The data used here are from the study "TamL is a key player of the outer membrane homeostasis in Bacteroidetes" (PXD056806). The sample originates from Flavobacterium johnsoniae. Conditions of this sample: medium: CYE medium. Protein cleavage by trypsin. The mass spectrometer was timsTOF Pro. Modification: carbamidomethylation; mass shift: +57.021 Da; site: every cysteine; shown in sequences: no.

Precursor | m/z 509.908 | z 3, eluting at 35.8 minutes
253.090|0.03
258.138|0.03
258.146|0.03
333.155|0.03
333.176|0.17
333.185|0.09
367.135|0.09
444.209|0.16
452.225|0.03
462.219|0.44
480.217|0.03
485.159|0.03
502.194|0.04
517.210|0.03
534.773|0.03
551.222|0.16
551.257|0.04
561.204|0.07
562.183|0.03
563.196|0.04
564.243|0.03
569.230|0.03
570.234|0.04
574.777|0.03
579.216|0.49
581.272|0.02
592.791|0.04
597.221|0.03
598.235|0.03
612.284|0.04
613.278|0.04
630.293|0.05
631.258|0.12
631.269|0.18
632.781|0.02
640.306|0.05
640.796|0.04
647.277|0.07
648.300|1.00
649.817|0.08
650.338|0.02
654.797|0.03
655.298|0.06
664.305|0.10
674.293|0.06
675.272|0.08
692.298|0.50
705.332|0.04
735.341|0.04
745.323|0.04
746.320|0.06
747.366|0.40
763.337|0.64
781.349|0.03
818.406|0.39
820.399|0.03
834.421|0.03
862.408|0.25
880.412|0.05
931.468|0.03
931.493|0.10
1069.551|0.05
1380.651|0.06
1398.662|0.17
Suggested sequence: ETNDHIAVWEGEK 0.99
Modifications: none; Formula: C66H98N18O24; Monoisotopic mass: 1526.7001 Da; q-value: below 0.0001; Observed mass: 1526.702 Da
Peak labels: 648.300 (y(5)); 763.337 (b(7)-H2O); 692.298 (b(6)-H2O); 579.216 (b(5)-H2O); 462.219 (y(4)); 747.366 (y(6)); 818.406 (y(7)); 862.408 (b(8)-H2O); 631.269 (y(5)-NH3); 333.176 (y(3)); 1398.662 (y(12)); 444.209 (y(4)-H2O); 931.493 (y(8)); 367.135 (int NDH); 1380.651 (y(12)-H2O); 880.412 (b(8)); 630.293 (y(5)-H2O); 640.306 (y(11)-H2O 2+); 640.796 (y(11)-NH3 2+); 502.194 (int WEGE); 569.230 (a(5)); 480.217 (int NDHI); 534.773 (y(9) 2+); 597.221 (b(5)); 258.146 (y(2)-H2O); 781.349 (b(7))